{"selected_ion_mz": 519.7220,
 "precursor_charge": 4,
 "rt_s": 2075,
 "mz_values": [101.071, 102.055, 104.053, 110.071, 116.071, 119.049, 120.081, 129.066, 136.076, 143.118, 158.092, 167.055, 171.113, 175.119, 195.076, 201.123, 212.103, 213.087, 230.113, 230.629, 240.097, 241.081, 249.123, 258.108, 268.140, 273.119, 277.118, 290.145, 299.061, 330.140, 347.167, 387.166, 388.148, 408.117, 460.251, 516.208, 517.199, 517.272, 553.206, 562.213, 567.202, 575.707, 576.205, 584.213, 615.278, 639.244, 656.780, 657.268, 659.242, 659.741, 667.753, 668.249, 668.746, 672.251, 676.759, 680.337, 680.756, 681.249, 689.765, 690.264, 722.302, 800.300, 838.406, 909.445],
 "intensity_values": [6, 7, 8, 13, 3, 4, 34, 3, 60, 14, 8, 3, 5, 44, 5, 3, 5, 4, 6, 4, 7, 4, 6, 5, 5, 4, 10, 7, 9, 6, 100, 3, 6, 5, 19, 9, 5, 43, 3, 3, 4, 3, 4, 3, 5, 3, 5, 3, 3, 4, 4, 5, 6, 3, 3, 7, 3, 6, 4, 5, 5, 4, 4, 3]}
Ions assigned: 175.12 y1 +R; 290.15 y2 +D; 347.17 y3 +G; 460.25 y4 +L; 230.63 y4(2+); 517.27 y5 +G; 680.34 y6 +Y; 838.41 y8 +GT; 909.45 y9 +A; 656.78 y12(2+) +ED[Cation:Na]H; 722.30 y13(2+) +M; 258.11 b2 +QE; 158.09 y1-NH3; 273.12 y2-NH3; 330.14 y3-NH3; 240.10 b2-H2O; 241.08 b2-NH3; 387.17 b3-H2O; 388.15 b3-NH3; 516.21 b4-H2O; 615.28 b5-H2O; 575.71 b9-NH3(2+); 639.24 b11-H2O(2+); 689.77 b12-H2O(2+); 690.26 b12-NH3(2+); 800.30 b14-NH3(2+); 101.07 a1; 230.11 a2; 129.07 internal-AG; 143.12 internal-GL-CO; 171.11 internal-GL; 249.12 internal-EF-CO; 277.12 internal-EF; 102.06 E immonium; 104.05 M immonium; 110.07 H immonium; 120.08 F immonium; 136.08 Y immonium; 576.21 b9-NH3(2+) M+1
Assignment: QEFEVMEDHAGTYGLGDR and a sodium ion in place of a proton (+21.982 Da), position not fixed by the fragments
Posterior probability: 0.90
Alternatives: nothing close
Taxon: Homo sapiens; Neutral mass: 2074.859 Da

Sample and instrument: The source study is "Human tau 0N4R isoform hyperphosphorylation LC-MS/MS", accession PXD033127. The biological source of the sample is Homo sapiens. The sample: material: recombinant tau 0N4R protein; genotype: wild type tau; treatment: PKA then SAPK4 phosphorylation. Peptides were generated by digestion with trypsin. Spectra from Q Exactive.